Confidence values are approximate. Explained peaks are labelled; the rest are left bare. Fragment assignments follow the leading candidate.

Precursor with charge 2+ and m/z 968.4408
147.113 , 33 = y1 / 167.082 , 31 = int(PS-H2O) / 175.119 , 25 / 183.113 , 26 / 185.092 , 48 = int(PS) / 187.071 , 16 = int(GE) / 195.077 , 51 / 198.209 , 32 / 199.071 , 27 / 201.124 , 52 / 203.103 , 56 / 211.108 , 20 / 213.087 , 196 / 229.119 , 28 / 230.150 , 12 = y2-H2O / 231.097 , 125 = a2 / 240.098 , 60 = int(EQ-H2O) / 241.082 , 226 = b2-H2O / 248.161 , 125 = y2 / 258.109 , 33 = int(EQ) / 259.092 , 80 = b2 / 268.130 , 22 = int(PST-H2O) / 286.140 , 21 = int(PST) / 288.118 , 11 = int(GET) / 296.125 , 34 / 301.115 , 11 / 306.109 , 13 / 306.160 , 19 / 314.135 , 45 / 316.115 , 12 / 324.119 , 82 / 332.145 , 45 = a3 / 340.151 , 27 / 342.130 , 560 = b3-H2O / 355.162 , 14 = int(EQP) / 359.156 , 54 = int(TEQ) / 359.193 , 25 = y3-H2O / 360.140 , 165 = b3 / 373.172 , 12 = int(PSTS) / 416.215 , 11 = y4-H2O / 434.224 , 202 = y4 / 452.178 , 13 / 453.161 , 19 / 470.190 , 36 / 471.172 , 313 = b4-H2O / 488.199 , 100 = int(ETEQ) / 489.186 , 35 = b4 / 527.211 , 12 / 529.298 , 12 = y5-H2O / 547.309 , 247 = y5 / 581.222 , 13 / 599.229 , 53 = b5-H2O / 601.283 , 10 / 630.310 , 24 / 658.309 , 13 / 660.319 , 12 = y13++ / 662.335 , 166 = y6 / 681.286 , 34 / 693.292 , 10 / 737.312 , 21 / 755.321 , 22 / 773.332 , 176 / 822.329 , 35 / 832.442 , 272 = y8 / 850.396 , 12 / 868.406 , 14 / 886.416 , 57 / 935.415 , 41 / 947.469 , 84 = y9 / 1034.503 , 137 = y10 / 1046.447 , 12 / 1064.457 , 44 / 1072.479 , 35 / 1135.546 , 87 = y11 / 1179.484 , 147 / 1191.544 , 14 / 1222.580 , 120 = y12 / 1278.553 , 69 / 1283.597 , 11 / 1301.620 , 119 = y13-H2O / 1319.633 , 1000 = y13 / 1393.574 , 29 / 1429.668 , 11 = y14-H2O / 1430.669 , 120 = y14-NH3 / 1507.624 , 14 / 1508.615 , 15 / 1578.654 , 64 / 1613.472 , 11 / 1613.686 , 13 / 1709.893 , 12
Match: [+42.0106]-SETEQPSTSDGLDIGETK, 0.99
Mods: acetylation on the N-terminus; Calculated mass: 1934.8593 Da; Precursor error: +4.0 ppm; Bond coverage: 14 of 17; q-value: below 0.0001; Source protein: Universal stress protein G, putative (G4LZI3); Residues: 2-19; Taxon: Schistosoma mansoni; Neutral mass: 1934.867 Da
Probably co-isolated: EVEANDVDEIEEEEMR [z=2] - 175.12 y1 | 229.12 b2 | 306.16 y2 | 693.29 y5 | 822.33 y6 | 935.42 y7 | 1064.46 y8 | 1179.48 y9 | 1278.55 y10 | 1393.57 y11 | 1507.62 y12 | 1578.65 y13

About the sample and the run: Sample from Schistosoma mansoni. Sample details: material: esophageal fragment; time: adult, 45 days after mouse infection. Digestion enzyme: trypsin.